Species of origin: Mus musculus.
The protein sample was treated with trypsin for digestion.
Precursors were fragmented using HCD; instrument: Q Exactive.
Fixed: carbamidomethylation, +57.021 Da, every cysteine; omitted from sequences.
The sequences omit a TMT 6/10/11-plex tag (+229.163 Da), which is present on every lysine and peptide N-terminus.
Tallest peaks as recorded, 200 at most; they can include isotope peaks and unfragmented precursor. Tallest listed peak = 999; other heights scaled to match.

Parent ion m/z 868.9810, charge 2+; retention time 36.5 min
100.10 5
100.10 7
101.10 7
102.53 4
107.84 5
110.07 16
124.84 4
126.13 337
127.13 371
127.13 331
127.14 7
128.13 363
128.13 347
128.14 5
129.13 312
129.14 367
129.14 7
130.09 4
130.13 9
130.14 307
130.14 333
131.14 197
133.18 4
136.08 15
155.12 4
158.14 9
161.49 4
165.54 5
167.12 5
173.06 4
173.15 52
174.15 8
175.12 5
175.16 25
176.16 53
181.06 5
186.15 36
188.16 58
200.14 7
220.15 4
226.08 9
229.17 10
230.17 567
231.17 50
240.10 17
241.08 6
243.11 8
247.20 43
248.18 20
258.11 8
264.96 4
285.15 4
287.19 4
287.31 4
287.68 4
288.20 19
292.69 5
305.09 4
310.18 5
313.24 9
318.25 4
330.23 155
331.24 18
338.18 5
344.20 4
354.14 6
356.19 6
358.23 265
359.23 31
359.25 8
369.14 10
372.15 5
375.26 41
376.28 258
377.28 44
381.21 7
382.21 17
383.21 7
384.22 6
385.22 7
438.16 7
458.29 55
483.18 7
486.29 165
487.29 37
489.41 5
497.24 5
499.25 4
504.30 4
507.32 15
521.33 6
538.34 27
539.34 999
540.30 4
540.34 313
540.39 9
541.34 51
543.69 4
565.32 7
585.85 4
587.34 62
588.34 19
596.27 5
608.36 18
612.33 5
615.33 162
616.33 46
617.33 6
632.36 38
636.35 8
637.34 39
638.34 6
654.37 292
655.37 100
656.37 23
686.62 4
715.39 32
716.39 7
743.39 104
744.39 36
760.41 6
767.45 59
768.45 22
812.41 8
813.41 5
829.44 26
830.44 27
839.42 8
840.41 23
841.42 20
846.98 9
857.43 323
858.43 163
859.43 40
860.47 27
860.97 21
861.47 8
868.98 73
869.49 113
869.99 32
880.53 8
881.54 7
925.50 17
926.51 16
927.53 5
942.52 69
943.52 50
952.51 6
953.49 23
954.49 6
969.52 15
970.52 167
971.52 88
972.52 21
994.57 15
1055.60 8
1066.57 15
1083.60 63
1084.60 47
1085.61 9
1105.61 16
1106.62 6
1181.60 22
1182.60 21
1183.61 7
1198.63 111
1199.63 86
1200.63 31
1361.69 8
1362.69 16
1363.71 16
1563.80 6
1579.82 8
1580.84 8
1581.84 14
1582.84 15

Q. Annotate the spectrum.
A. y1 +K 376.28, y2 +Y 539.34, y3 +N(deam) 654.37, y4 +I 767.45, y5 +I 880.53, y6 +N 994.57, b1 +Q 358.23, b2 +Q 486.29, b3 +E 615.33, b4 +Q 743.39, b5 +N 857.43, b6 +I 970.52, b7 +I 1083.60, b8 +N(deam) 1198.63, b9 +Y 1361.69, y1-NH3 359.25, y2-H2O 521.33, y3-H2O 636.35, y3-NH3 637.34, y7-NH3 1105.61, b5-H2O 839.42, b5-NH3 840.41, b6-H2O 952.51, b6-NH3 953.49, b7-NH3 1066.57, b8-NH3 1181.60, a1 330.23, a2 458.29, a3 587.34, a4 715.39, a5 829.44, a6 942.52, a7 1055.60, prec-NH3++ 860.47, prec++ 868.98, int. QE-H2O 240.10, int. QN 243.11, int. QE 258.11, int. EQN-H2O 354.14, int. QNI 356.19, int. EQN 372.15, imm Y 136.08, intact tag 230.17, reporter 126.13, reporter 127.13, reporter 127.13, reporter 127.14, reporter 128.13, reporter 128.13, reporter 128.14, reporter 129.13, reporter 129.14, reporter 129.14, reporter 130.13, reporter 130.14, reporter 130.14, reporter 131.14, intact tag isotope 231.17, a1 isotope 331.24, b1 isotope 359.23, y1 isotope 377.28, b2 isotope 487.29, y2 isotope 540.34, y2 2nd isotope 541.34, a3 isotope 588.34, b3 isotope 616.33, b3 2nd isotope 617.33, y3-NH3 isotope 638.34, y3 isotope 655.37, y3 2nd isotope 656.37, a4 isotope 716.39, b4 isotope 744.39, y4 isotope 768.45, a5 isotope 830.44, b5-NH3 isotope 841.42, b5 isotope 858.43, b5 2nd isotope 859.43, prec-NH3++ isotope 860.97, prec-NH3++ 2nd isotope 861.47, prec++ isotope 869.49, prec++ 2nd isotope 869.99, y5 isotope 881.54, a6 isotope 943.52, b6-NH3 isotope 954.49, b6 isotope 971.52, b6 2nd isotope 972.52, b7 isotope 1084.60, b7 2nd isotope 1085.61, y7-NH3 isotope 1106.62, b8-NH3 isotope 1182.60, b8-NH3 2nd isotope 1183.61, b8 isotope 1199.63, b8 2nd isotope 1200.63

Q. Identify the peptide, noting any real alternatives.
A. {"QQEQNIIN(deam)YK": "99%"}

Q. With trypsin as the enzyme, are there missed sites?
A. It has none.

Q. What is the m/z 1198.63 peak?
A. The ion b8 gives the peak at m/z 1198.63; it corresponds to the first 8 residues (QQEQNIIN), charge 1+.

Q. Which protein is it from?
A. Alpha-actinin-3 (Actn3, O88990), residues 686 to 695.